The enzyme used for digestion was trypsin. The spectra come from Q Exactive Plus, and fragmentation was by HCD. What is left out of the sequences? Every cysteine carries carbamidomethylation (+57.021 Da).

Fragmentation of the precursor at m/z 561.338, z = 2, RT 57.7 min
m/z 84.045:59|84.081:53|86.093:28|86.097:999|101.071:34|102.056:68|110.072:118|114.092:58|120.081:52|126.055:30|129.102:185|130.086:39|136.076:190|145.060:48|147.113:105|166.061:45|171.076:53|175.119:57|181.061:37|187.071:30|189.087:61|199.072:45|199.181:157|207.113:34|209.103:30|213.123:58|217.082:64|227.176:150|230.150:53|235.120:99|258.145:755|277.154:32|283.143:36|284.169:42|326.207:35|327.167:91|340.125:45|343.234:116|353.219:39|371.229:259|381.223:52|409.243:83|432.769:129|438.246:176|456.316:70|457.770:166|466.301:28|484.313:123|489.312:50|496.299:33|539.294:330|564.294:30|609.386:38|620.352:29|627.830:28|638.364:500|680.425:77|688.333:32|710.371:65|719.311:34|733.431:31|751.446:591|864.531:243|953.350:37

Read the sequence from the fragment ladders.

From precursor m/z 561.338 and charge 2+, the neutral mass comes to 1120.661 Da.

y series, read from the C-terminus, starting from water plus a proton (19.018):
y1 147.113: +128.095 = K
y2 284.169: +137.056 = H
y3 381.223: +97.054 = P
y4 438.246: +57.023 = G
y5 539.294: +101.048 = T
y6 638.364: +99.070 = V
y7 751.446: +113.082 = L/I
y8 864.531: +113.085 = L/I
From the final y ion to the full peptide (MH+): 257.14 = possibly E + K, or R + T (order not shown)

b ladder, starting at 1.007 for a proton, read from the N-terminus:
b2 145.060: +144.053 = possibly G + S (order not shown)
b3 258.145: +113.085 = L/I
b4 371.229: +113.084 = L/I
b5 484.313: +113.084 = L/I

Combined: [144.053]LLLVTGPHK. These steps give only the mass of each gap. L is written for L/I.

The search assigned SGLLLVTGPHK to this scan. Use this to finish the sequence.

SG accounts for the 144.053 gap (calc. 144.053).
The whole peptide comes to 1120.660 Da, against 1120.661 measured.

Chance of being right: 99%
Interpreted peaks:
147.11: y1
284.17: y2
381.22: y3
438.25: y4
539.29: y5
638.36: y6
751.45: y7
864.53: y8
432.77: y8(2+)
489.31: y9(2+)
145.06: b2
258.15: b3
371.23: b4
484.31: b5
129.10: y1-H2O
130.09: y1-NH3
620.35: y6-H2O
733.43: y7-H2O
353.22: b4-H2O
466.30: b5-H2O
230.15: a3
343.23: a4
456.32: a5
199.18: internal LL-CO
227.18: internal LL
235.12: internal PH
84.08: Imm-K-NH3
86.10: Imm-L/I
110.07: Imm-H